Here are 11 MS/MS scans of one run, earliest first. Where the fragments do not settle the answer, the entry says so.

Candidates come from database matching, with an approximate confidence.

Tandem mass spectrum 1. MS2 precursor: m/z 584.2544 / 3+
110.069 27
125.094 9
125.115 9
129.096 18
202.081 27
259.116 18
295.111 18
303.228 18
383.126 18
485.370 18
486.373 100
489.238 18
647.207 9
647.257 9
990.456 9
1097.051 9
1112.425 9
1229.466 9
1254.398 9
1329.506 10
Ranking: not identified

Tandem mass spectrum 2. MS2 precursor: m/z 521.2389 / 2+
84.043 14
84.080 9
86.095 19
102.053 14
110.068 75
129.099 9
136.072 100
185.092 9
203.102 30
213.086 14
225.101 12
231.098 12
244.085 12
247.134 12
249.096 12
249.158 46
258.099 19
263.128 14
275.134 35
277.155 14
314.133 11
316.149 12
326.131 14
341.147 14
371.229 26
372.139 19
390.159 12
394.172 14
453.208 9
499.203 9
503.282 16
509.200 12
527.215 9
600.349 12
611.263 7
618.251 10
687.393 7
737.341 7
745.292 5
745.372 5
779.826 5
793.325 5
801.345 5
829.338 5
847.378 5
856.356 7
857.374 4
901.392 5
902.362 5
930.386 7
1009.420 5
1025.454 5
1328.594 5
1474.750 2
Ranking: no reliable match

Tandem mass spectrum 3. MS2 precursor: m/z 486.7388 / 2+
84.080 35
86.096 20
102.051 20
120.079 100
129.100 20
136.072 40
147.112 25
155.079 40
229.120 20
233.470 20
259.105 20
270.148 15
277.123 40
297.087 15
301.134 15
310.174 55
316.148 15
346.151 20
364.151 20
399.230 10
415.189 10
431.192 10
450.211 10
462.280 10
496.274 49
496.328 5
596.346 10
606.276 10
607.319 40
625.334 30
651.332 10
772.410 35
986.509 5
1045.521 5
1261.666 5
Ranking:
#1 EAFESVYK, probability 95%
Annotation: immonium K-NH3 = 84.080, immonium F = 120.079, y(1)-H2O = 129.100, y(1) = 147.112, y(2) = 310.174, internal ESV = 316.148, internal FES = 364.151, y(4) = 496.274

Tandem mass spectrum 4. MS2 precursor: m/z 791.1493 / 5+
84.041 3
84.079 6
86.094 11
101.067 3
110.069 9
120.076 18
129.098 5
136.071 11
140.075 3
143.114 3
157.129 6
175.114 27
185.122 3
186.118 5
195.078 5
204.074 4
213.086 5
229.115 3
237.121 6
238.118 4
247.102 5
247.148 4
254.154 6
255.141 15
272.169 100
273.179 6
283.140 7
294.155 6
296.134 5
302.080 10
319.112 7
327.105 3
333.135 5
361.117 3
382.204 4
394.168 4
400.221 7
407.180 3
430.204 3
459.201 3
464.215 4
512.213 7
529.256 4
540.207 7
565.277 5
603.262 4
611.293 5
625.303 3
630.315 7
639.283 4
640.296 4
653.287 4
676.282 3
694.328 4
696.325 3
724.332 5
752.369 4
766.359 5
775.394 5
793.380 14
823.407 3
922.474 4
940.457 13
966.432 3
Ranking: no reliable match

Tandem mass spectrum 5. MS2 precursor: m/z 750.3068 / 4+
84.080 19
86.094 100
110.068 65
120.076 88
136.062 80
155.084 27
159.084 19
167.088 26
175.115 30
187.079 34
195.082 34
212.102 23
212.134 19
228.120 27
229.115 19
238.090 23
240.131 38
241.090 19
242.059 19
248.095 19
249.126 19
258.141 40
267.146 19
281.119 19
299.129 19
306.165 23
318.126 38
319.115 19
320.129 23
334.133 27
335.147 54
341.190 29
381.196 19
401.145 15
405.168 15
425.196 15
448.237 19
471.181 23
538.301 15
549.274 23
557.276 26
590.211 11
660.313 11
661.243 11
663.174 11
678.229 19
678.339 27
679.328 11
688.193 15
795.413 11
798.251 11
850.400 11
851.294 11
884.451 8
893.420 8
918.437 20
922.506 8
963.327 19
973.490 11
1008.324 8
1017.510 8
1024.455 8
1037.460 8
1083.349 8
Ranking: no reliable match

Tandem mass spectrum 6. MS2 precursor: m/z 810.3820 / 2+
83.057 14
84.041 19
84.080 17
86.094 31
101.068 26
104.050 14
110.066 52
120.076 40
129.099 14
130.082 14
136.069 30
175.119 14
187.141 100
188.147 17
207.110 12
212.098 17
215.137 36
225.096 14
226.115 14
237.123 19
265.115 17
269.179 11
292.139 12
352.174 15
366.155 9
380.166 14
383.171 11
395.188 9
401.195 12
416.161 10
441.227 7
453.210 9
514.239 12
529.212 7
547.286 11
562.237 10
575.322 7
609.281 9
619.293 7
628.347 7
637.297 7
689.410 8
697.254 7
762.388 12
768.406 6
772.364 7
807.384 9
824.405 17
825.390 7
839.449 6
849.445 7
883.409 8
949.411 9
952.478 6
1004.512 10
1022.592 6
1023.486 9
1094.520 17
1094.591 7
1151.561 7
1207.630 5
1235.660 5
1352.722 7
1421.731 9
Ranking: not identified

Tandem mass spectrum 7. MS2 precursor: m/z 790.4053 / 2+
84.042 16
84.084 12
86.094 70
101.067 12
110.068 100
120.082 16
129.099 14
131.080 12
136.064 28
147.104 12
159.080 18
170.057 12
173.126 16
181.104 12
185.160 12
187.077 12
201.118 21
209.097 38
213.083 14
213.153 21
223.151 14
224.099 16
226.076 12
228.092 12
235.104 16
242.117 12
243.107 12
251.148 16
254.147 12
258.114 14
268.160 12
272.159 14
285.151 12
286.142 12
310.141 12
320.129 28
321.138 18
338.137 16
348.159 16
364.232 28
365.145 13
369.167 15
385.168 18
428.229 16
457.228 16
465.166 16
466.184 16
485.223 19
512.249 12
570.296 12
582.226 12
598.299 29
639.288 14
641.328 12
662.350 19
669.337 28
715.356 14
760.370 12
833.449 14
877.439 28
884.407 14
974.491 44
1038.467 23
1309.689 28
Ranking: no peptide assigned

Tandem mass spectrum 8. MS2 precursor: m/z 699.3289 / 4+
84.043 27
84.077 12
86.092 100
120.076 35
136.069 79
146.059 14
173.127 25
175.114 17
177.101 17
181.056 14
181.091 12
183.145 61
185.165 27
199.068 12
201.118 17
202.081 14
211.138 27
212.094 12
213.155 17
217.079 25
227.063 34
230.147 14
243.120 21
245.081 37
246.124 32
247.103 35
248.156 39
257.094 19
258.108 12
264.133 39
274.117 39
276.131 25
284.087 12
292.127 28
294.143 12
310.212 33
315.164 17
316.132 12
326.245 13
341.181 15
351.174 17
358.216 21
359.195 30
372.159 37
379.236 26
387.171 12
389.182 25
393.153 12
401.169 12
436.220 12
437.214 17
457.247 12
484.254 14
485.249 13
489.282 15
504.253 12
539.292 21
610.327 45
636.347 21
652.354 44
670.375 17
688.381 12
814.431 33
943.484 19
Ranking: no peptide assigned

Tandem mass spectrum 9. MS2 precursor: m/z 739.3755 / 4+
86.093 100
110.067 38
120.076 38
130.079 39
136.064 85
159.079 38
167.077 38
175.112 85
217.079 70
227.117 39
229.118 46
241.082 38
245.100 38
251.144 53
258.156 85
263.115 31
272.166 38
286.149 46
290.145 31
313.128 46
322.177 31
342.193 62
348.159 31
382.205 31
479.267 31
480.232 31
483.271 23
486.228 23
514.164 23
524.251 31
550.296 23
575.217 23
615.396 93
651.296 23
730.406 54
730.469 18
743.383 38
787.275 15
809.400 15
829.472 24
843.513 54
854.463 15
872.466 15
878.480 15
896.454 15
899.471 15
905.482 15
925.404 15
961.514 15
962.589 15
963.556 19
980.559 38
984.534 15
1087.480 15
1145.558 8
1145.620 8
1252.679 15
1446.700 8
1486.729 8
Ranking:
#1 VWTDEESNQTIIAGMGELHLDIIVDR, probability 60%
Annotation: a(2) = 258.156, b(2) = 286.149, y(2) = 290.145, internal LHLD = 479.267, y(5) = 615.396, y(6) = 730.406, y(7) = 843.513, y(8)-NH3 = 963.556, y(8) = 980.559

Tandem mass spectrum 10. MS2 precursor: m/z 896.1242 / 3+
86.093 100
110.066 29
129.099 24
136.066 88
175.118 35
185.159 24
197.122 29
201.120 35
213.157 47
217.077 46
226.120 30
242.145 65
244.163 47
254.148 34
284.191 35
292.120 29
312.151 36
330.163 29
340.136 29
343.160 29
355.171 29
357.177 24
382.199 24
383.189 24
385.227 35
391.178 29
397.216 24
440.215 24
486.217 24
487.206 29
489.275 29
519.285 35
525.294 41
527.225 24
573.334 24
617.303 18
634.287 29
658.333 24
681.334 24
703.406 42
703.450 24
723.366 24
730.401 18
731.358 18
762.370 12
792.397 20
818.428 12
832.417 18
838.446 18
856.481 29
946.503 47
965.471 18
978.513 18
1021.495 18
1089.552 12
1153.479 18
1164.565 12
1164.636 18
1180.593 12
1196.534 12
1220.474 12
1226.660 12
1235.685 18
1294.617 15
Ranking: unassigned

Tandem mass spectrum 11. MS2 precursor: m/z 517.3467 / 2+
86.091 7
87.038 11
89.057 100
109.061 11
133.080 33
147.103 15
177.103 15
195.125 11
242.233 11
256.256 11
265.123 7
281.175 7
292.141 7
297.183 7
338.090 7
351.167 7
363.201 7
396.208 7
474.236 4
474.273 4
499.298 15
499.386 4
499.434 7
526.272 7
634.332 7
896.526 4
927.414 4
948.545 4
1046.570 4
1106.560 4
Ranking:
#1 KFSKVALLK, probability 55%
Annotation: b(3) = 363.201, b(4)-NH3 = 474.273

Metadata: Phosphoproteomic-style LC-MS/MS runs of what is probably Klebsiella pneumoniae, with peptides enriched by hydroxy acid-modified metal oxide chromatography (HAMMOC). Runs include enriched samples, a precipitate fraction and a magA-labelled sample set, each in duplicate. Phosphopeptide enrichment by HAMMOC (hydroxy acid-modified metal oxide chromatography) followed by LC-MS/MS; some runs analyse a precipitate fraction. The peptides result from digestion with trypsin.